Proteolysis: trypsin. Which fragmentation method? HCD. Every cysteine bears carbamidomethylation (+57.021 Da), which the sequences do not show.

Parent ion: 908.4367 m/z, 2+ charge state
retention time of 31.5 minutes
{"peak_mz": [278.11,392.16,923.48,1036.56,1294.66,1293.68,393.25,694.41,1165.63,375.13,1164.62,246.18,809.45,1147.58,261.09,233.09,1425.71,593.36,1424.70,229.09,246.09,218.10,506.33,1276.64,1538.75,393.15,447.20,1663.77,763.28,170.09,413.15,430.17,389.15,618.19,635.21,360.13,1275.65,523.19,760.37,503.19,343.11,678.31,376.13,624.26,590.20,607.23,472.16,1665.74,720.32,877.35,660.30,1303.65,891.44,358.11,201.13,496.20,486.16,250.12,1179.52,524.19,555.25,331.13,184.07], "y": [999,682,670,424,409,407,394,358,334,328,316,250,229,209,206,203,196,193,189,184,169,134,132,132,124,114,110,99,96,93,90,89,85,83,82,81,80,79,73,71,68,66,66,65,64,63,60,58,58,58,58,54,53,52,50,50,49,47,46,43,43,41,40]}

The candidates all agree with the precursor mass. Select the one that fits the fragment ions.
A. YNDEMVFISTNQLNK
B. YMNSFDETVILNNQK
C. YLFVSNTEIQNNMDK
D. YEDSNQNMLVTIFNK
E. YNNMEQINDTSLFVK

E, YNNMEQINDTSLFVK.

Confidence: 99%
Fragment ions:
201.13  internal-SL
218.10  internal-NM-CO
229.09  internal-NN
246.09  internal-NM
246.18  y2
250.12  a2
261.09  b2-NH3
278.11  b2
331.13  internal-NDT
360.13  internal-NNM
375.13  b3-NH3
389.15  internal-MEQ
392.16  b3
393.25  y3
503.19  internal-NMEQ
506.33  y4
523.19  b4
593.36  y5
635.21  b5-NH3
694.41  y6
763.28  b6-NH3
809.45  y7
923.48  y8
1036.56  y9
1164.62  y10
1165.63  y10+i
1275.65  y11-H2O
1276.64  y11-NH3
1293.68  y11
1424.70  y12
1425.71  y12+i
1538.75  y13